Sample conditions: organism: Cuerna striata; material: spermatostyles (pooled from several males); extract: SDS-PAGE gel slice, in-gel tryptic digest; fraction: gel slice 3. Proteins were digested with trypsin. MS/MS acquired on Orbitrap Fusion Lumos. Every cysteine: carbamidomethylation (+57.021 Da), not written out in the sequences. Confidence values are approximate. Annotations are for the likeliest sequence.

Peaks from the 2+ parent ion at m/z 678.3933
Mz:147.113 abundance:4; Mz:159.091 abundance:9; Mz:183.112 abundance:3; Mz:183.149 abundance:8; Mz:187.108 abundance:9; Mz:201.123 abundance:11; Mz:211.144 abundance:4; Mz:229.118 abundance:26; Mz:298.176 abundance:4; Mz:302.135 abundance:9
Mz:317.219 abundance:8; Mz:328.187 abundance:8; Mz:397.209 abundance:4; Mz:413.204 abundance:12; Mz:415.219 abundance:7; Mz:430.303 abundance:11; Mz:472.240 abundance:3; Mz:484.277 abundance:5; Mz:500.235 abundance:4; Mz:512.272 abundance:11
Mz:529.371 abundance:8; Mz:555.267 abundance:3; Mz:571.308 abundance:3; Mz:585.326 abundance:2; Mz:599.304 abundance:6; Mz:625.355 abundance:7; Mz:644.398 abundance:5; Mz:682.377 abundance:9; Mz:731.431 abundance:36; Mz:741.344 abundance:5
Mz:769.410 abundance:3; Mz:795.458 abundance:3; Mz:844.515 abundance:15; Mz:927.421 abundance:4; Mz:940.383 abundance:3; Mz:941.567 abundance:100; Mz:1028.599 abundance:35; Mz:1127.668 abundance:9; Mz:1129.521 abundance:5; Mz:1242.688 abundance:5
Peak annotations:
y(1) 147.11
internal-PI-28 183.15
internal-VS 187.11
a(2) 201.12
internal-PI 211.14
b(2) 229.12
internal-SPI 298.18
internal-DVS 302.14
y(3) 317.22
b(3) 328.19
b(4)-18 397.21
internal-PISD 413.20
b(4) 415.22
y(4) 430.30
a(5) 484.28
b(5) 512.27
y(5) 529.37
b(6) 625.36
y(6) 644.40
y(7) 731.43
y(8) 844.52
y(9) 941.57
y(10) 1028.60
y(11) 1127.67
y(12) 1242.69
Candidate: LDVSPISDVIGIK
Confidence: 0.99
PTMs: none
Error: +0.9 ppm
Share of listed intensity explained: 84%
Bond coverage: 11 of 12
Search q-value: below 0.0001
Source protein: Electron transfer flavoprotein subunit alpha (g.34394, A0A1B6F2A1)
Order not fixed by the main ion series: G11-I12
Probably co-isolated: EEWEQSITTWWNEHR, charge 3, m/z 677.64; its peaks: y(4) 555.27, y(5) 741.34, y(6) 927.42, y(8) 1129.52